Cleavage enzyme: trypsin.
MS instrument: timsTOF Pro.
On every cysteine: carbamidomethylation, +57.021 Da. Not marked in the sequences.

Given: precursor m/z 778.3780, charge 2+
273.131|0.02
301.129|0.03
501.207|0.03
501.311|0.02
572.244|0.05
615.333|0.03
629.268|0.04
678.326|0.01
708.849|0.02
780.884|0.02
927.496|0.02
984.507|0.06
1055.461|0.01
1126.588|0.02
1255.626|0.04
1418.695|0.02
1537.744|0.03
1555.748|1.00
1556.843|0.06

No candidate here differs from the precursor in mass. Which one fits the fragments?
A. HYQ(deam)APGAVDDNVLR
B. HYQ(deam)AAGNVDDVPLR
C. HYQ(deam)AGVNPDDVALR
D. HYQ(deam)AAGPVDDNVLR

D, sequence HYQ(deam)AAGPVDDNVLR. b and y ions matched: 7 for A, 9 for B, 5 for C and 11 for D.

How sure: high, 99%
Fragment ions: 273.131: a2 | 301.129: b2 | 501.207: b4 | 501.311: y4 | 572.244: b5 | 629.268: b6 | 927.496: y8 | 984.507: y9 | 1055.461: b10 | 1126.588: y11 | 1255.626: y12 | 1418.695: y13 | 1555.748: parent